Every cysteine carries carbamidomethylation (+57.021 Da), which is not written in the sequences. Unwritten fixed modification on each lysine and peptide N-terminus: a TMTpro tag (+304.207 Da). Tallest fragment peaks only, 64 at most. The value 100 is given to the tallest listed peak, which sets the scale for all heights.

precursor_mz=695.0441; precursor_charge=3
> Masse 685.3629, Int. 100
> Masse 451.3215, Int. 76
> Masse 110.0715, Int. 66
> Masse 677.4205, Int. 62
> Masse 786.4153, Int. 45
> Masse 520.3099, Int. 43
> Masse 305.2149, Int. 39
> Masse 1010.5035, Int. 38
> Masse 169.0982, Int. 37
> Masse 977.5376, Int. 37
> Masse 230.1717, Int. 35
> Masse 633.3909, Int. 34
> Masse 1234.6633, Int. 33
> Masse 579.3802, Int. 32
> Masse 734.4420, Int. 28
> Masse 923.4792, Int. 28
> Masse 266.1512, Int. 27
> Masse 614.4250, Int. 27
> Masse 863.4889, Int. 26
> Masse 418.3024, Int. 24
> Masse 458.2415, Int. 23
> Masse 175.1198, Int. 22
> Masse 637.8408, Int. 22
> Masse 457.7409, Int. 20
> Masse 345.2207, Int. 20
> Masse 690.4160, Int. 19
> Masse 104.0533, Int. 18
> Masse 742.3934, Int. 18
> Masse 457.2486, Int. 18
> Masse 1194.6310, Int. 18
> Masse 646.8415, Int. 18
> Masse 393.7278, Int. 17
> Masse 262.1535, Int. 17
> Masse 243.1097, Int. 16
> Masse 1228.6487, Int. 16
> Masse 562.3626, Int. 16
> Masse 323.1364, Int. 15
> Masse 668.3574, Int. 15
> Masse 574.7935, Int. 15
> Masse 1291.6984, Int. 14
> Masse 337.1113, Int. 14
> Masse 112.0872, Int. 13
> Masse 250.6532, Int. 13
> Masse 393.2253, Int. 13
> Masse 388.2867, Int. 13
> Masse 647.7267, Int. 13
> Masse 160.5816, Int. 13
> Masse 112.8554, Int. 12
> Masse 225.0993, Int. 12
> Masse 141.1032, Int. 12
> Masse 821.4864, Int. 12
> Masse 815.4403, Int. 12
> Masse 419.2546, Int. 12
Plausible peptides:
1) NTLTENMGPNQQK [firm, 99%]
Modified residues: only the fixed ones | Formula: C75[13C]14H149N21[15N]4O29S | Bond coverage: 9 of 12 | Protein: E3 SUMO-protein ligase RanBP2 (Ranbp2, Q9ERU9) | Residues: 1103-1115 | Precursor neutral mass: 2082.110 Da
Annotation: 104.0533 -> imm. M; 305.2149 -> cleaved tag; 419.2546 -> b1; 451.3215 -> y1; 520.3099 -> b2; 562.3626 -> y2-NH3; 579.3802 -> y2; 633.3909 -> b3; 690.4160 -> y3-NH3; 734.4420 -> b4; 821.4864 -> y4; 863.4889 -> b5; 977.5376 -> b6

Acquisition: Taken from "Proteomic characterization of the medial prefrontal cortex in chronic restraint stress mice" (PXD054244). organism=Mus musculus. Sample conditions: material: medial prefrontal cortex. Proteins were subjected to digestion with trypsin. The peptides were measured on Orbitrap Fusion Lumos.